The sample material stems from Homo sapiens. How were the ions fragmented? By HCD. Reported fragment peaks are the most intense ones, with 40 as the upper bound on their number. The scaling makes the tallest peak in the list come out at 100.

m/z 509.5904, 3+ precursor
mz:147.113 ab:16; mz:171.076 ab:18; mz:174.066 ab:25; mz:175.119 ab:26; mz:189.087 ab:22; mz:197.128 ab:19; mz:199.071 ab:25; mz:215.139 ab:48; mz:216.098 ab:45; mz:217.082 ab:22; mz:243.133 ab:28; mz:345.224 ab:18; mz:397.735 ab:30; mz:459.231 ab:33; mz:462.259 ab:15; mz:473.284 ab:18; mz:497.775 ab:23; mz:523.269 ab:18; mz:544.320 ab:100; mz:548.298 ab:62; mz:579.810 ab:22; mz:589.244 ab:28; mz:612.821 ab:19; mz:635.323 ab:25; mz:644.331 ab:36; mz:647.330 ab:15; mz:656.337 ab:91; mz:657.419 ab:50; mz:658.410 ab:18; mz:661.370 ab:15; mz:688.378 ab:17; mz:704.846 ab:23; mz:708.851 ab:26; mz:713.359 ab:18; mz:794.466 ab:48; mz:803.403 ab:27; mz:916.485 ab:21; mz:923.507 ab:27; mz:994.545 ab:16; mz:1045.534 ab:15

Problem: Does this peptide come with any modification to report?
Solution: No, there is none to report.

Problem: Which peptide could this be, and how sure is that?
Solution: TNSETAEHIAQGLR
Confidence in the match: secure, 99%

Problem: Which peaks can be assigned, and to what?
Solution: 175.12 -> y1, 345.22 -> y3, 473.28 -> y4, 544.32 -> y5, 794.47 -> y7, 397.74 -> y7^2, 923.51 -> y8, 462.26 -> y8^2, 994.55 -> y9, 497.78 -> y9^2, 548.30 -> y10^2, 612.82 -> y11^2, 656.34 -> y12^2, 713.36 -> y13^2, 216.10 -> b2, 647.33 -> y12-H2O^2, 704.85 -> y13-NH3^2, 199.07 -> b2-NH3, 189.09 -> SE-CO internal, 217.08 -> SE internal

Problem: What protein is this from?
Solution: Tyrosine-protein kinase BTK (BTK, Q06187), residues 602 to 615.

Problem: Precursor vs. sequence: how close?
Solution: The error is +0.6 ppm relative to the theoretical m/z of 509.5901.

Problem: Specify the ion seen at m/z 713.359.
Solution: The peak at m/z 713.359 is y13^2: the last 13 residues (NSETAEHIAQGLR), charge 2+.